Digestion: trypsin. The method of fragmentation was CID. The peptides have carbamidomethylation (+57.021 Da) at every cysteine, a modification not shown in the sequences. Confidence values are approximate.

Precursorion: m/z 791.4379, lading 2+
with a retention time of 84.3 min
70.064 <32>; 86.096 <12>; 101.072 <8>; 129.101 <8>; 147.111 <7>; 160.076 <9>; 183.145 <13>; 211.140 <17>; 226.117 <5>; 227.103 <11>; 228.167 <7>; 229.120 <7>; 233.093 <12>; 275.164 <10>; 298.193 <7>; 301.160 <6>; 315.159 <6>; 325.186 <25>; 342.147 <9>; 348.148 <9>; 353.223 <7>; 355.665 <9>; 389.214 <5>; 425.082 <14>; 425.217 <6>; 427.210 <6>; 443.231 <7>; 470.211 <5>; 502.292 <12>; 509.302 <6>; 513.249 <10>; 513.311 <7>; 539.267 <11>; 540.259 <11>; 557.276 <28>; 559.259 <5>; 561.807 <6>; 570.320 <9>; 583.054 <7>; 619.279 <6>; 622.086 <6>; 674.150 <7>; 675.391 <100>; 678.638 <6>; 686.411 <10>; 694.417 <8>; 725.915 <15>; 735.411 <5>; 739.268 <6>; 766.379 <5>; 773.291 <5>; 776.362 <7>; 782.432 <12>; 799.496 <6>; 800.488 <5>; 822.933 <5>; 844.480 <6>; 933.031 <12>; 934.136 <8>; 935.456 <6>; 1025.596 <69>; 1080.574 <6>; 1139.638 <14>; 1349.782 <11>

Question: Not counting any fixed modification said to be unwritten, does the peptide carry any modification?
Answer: No, none to report.

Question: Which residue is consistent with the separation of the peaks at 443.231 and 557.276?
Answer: The gap amounts to 114.045; the matching residue is asparagine (N) at residue mass 114.043.

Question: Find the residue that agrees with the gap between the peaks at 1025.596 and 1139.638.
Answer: The observed gap, 114.042, agrees with the residue mass of asparagine (N), 114.043.

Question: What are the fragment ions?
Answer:
m/z 147.111: y(1) +K
m/z 389.214: y(4) +GGQ
m/z 502.292: y(5) +L
m/z 686.411: y(7) +AI
m/z 799.496: y(8) +L
m/z 1025.596: y(10) +PE
m/z 513.311: y(10)^2
m/z 1139.638: y(11) +N
m/z 570.320: y(11)^2
m/z 1349.782: y(13) +PL
m/z 675.391: y(13)^2
m/z 725.915: y(14)^2 +T
m/z 233.093: b(2) +MT
m/z 443.231: b(4) +PL
m/z 557.276: b(5) +N
m/z 1080.574: b(10)
m/z 129.101: y(1)-H2O
m/z 561.807: y(11)-NH3^2
m/z 425.217: b(4)-H2O
m/z 539.267: b(5)-H2O
m/z 540.259: b(5)-NH3
m/z 782.432: parent-H2O^2
m/z 227.103: internal PE
m/z 325.186: internal PLN
m/z 70.064: immonium P
m/z 86.096: immonium L/I
m/z 101.072: immonium Q

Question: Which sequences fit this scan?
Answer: MTPLNPELAILGGQK
Probability: 0.99

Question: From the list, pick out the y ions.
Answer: y1, y4, y5, y7, y8, y10, y11, y13 and y14.

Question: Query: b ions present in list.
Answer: b2, b4, b5 and b10.